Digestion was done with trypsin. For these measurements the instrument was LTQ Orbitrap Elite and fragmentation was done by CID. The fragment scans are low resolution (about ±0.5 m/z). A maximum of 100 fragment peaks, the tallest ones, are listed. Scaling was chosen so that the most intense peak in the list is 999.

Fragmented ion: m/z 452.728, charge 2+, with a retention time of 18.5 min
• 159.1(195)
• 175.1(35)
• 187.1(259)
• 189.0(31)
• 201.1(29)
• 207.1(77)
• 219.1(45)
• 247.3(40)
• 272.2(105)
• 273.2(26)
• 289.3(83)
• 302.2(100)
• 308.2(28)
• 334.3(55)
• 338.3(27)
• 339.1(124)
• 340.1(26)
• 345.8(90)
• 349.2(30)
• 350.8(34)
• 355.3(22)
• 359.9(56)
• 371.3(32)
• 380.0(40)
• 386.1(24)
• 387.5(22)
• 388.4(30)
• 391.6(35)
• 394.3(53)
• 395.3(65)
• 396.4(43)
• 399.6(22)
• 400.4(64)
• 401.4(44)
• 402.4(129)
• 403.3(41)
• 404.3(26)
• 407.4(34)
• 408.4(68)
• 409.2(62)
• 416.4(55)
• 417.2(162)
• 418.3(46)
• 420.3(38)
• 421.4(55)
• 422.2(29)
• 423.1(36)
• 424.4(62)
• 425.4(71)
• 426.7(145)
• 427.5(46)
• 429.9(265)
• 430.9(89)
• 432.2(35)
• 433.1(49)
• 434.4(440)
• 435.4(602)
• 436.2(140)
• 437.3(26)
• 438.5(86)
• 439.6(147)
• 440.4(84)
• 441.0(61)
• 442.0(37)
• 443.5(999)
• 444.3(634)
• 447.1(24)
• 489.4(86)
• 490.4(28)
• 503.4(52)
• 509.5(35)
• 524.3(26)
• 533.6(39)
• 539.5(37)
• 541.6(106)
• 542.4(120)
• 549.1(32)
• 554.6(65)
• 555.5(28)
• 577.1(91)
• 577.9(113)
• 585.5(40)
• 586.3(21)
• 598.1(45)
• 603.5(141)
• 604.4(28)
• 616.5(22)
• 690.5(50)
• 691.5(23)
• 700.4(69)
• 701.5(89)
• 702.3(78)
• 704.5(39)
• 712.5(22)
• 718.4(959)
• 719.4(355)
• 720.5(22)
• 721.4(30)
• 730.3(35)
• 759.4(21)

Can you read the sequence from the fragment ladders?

The precursor ion at m/z 452.728 carries charge 2+, so its neutral mass is 903.441 Da.

y series, read from the C-terminus, starting from water plus a proton (19.018):
y1 175.1: +156.1 = R
y2 289.3: +114.2 = N
y3 402.4: +113.1 = L/I
y4 489.4: +87.0 = S
y5 603.5: +114.1 = N
y6 718.4: +114.9 = D
Remainder from the last y ion to MH+: 186.0 = a gap that may be W, or A + D, or E + G, or S + V (this step gives no order)

With a proton (1.007) as the starting point, the b ladder from the N-terminus reads:
b ion 187.1: +186.1 = a gap that may be W, or A + D, or E + G, or S + V (this step gives no order)
b ion 302.2: +115.1 = D
b ion 503.4: +201.2 = a gap that may be N + S (this step gives no order)
b ion 616.5: +113.1 = L/I
Subtract the last b ion from the whole peptide (MH+, less water): 269.9 = a gap that may be N + R (this step gives no order)

Putting the steps together: <186.1>DNSLNR. This is not a full sequence. L is written for L/I.

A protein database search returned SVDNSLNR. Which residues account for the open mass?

Gap 186.1 -> SV (186.100)
Peptide mass: 903.441 Da (calculated).

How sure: firm, 99%
Marked peaks: precursor-H2O^2+ at 443.5, y(6) at 718.4, y(6) iso1 at 719.4, b(2) at 187.1, a(2) at 159.1, y(5) at 603.5, y(3) at 402.4, y(2)-NH3 at 272.2, b(3) at 302.2, y(6)-NH3 at 701.5, y(4) at 489.4, y(2) at 289.3, y(6)-H2O at 700.4, b(5) at 503.4, y(3) iso1 at 403.3, y(1) at 175.1, y(4) iso1 at 490.4, y(5) iso1 at 604.4, b(6) at 616.5